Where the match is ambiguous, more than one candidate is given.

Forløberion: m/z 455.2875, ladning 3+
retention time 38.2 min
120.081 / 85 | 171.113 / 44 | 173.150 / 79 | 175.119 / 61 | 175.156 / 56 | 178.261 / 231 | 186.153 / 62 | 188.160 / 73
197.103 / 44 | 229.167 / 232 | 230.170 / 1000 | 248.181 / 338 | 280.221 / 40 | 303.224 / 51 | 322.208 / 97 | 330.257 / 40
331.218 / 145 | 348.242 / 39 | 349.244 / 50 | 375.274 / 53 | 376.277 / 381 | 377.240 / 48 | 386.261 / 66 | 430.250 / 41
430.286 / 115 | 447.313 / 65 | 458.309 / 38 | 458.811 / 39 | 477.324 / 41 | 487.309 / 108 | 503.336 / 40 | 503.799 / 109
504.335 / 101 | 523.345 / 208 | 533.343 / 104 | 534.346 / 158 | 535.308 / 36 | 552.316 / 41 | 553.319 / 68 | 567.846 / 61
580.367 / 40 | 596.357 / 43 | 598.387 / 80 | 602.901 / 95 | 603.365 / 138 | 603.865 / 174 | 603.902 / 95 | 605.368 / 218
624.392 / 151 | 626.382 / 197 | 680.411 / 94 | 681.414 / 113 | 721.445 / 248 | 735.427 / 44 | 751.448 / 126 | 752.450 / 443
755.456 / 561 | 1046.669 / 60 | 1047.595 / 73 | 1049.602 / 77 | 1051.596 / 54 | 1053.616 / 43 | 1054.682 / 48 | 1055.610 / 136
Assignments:
mz,ion
120.08,immonium F
230.17,cleaved tag
303.22,a1
322.21,b4 2+
331.22,b1
376.28,y1
430.29,b2
487.31,b3
523.35,y2
624.39,y3
626.38,b4-NH3
721.45,y4
Call: (+229.16)-TVGRPTFK(+229.16) (very high)
Formula: C57[13C]8H108N14[15N]2O15 | Precursor error: +1.3 ppm | Share of listed intensity explained: 35% | Backbone bonds with an ion: 7 of 7 | Source protein: Cation-independent mannose-6-phosphate receptor (Igf2r, A0A8C2MX50) | Organism: Cricetulus griseus

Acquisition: The sample was obtained from Cricetulus griseus. RIPA lysis, DTT/iodoacetamide, SP3 cleanup, on-bead trypsin digestion, TMT10plex labelling, pooling, basic reversed-phase fractionation into 24 fractions; nanoLC C18 90 min gradient, Orbitrap Fusion Lumos, data-dependent top-15 HCD MS2. Sample conditions: tmt channels: CHO-K1-IgG cells, CHL-YN-IgG cells, lung tissue (triplicates); fraction: 24. Cleavage enzyme: trypsin. Spectra were recorded on Orbitrap Fusion Lumos using HCD fragmentation.